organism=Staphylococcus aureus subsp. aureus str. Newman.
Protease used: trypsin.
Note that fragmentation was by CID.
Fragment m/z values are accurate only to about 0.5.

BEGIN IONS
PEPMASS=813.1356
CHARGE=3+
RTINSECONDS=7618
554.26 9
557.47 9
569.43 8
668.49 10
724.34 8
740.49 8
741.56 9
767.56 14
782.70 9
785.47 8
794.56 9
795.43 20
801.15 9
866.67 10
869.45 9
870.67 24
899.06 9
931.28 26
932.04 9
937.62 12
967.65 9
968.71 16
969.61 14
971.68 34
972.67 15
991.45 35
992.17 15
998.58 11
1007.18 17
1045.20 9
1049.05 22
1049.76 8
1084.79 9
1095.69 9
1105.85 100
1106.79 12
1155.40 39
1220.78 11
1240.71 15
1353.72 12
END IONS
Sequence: KVLDNAVEELELITGQKPLVTK
Est. probability: 0.99
Modified residues: none; Calculated mass: 2436.3839 Da; Precursor error: +0.4 ppm; Explained intensity: 58%; Cleavages seen: 14 of 21; From protein: Large ribosomal subunit protein uL5 (rplE, A6QJ80); Protein positions: 48-69; Organism: Staphylococcus aureus; Precursor neutral mass: 2436.385 Da; Specificity: one end was not made by the enzyme; Order taken from the database: N5-A6, L10-E11, G15-K17, P18-V20, T21-K22
Fragment matches: 557.47 (y5), 668.49 (y6-NH3 or b12-H2O^2+), 740.49 (b7), 869.45 (b8), 870.67 (y8), 899.06 (y16^2+), 971.68 (y9), 972.67 (y9 M+1), 991.45 (y18^2+), 998.58 (b9), 1049.05 (y19^2+), 1084.79 (y10), 1095.69 (b20^2+), 1105.85 (y20^2+), 1155.40 (y21^2+), 1240.71 (b11), 1353.72 (b12)